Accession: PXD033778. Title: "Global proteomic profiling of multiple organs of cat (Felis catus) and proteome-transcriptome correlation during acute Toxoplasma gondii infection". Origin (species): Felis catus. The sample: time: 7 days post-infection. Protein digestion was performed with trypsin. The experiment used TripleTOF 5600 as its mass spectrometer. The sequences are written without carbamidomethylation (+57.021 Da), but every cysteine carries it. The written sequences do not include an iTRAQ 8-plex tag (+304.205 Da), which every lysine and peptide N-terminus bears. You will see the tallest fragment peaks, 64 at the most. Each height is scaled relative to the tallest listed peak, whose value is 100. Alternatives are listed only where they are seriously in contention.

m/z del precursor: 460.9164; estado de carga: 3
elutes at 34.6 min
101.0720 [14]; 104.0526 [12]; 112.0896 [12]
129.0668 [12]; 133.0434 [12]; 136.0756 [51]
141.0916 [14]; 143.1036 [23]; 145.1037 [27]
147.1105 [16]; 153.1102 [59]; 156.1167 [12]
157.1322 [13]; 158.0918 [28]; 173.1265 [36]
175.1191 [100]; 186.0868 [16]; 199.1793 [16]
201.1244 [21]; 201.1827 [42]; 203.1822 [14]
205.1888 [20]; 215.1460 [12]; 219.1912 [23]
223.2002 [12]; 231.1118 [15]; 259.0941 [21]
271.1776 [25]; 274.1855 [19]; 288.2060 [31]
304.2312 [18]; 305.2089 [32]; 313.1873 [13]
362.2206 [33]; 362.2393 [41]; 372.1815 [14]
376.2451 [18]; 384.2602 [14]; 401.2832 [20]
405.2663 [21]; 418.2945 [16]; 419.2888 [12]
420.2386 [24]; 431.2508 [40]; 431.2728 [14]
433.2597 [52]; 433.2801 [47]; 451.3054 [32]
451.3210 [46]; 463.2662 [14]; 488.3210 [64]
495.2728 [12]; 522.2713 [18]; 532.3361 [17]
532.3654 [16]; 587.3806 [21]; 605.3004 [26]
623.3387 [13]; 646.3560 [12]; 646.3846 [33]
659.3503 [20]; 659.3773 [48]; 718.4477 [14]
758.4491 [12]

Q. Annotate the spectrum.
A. y1 +R = 175.1191, y2 +L = 288.2060, y5 +EEL = 659.3773, y6 +V = 758.4491, b1 +G = 362.2393, b2 +C = 522.2713, y1-NH3 = 158.0918, y2-NH3 = 271.1776, y3-NH3 = 384.2602, b3-H2O = 605.3004, EEL internal = 372.1815, imm R-NH3 = 112.0896, imm C(cam) = 133.0434

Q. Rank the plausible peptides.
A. GCTVEELLR (prob. 99%)

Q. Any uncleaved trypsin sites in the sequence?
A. The peptide contains none.

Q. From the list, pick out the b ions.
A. b1 and b2.

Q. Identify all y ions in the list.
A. y1, y2, y5 and y6.